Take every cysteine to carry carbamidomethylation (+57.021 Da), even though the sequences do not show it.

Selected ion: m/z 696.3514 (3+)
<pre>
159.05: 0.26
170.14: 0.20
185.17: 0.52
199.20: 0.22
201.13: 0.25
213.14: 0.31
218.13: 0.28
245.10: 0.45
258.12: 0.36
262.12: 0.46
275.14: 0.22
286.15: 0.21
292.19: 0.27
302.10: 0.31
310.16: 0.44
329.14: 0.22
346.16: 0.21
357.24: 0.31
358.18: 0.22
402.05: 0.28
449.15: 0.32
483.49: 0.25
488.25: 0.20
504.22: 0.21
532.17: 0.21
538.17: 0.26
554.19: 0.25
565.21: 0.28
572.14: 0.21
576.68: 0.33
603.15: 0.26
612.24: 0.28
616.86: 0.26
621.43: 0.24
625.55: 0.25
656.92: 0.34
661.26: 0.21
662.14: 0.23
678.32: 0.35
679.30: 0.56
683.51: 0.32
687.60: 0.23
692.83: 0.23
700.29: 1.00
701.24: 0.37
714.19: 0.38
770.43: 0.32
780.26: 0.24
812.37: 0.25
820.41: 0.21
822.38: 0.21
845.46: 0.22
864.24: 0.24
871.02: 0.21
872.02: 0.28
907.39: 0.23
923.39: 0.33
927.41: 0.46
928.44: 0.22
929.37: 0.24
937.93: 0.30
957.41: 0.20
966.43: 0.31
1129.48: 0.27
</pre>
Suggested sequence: K[+27.9949]YEVLALLYHEPPEDDK
Posterior probability: 70%
Could also be: [+27.9949]-KYEVLALLYHEPPEDDK [5%]; something unlisted [25%]
The doubt is over which residue is modified.
Precursor neutral mass: 2086.032 Da
Explained peaks, taking the likeliest candidate:
y6: 700.29
y2: 262.12
y12^2: 714.19
y6 M+1: 701.24
y11^2: 678.32
y13^2: 770.43
b3: 449.15
y8: 966.43
b2-H2O or y5^2: 302.10
y9^2: 565.21
y9: 1129.48
a2: 292.19
y5: 603.15
y7-NH3: 812.37
b7: 845.46
y14^2: 820.41
b5: 661.26
y4-H2O: 488.25

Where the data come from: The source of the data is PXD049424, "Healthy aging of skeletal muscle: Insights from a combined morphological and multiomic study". Source organism: Homo sapiens. The sample: material: skeletal muscle biopsy; clinical group: healthy (no neuromuscular disorder); extract: whole tissue protein lysate, tryptic digest. Enzyme used for proteolysis: trypsin. Note that the data were acquired on Orbitrap Fusion Lumos with HCD fragmentation. MS2 resolution: low (0.5 m/z tolerance).